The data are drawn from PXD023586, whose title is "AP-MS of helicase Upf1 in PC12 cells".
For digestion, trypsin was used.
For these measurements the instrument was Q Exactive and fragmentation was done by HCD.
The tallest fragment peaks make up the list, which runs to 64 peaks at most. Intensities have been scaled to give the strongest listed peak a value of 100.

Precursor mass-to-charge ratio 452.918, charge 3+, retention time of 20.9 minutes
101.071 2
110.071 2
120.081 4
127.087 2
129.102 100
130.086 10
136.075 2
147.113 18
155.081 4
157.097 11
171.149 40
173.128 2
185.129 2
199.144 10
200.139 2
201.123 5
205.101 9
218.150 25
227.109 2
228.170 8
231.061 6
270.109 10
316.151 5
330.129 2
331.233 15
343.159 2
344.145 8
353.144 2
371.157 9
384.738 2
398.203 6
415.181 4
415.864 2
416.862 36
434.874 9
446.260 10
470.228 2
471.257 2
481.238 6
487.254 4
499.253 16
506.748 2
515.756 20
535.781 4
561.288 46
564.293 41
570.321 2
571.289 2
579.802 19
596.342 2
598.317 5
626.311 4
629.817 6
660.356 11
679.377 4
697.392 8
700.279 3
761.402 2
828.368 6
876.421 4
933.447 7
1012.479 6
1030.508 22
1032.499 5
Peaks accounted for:
147.113  y1
218.150  y2
331.233  y3
446.260  y4
561.288  y5
660.356  y6
761.402  y7
933.447  y9
1030.508  y10
515.756  y10(2+)
579.802  y11(2+)
199.144  b2
596.342  b6
697.392  b7
129.102  y1-H2O
130.086  y1-NH3
200.139  y2-H2O
201.123  y2-NH3
506.748  y10-H2O(2+)
571.289  y11-NH3(2+)
679.377  b7-H2O
171.149  a2
127.087  int PG-CO
155.081  int PG
185.129  int IA
228.170  int VK
231.061  int N(+0.98)D
270.109  int PGD
316.151  int DTV
330.129  int VN(+0.98)D
344.145  int N(+0.98)DI
371.157  int PGDT
398.203  int KPGD
415.181  int N(+0.98)DIA
Putative peptide: VVKPGDTVN(+0.98)DIAK
Confidence: 0.99
Mods: deamidation on N9; Theoretical neutral mass: 1355.7296 Da; Share of listed intensity explained: 69%; Residues whose order the peaks leave open: G5-D6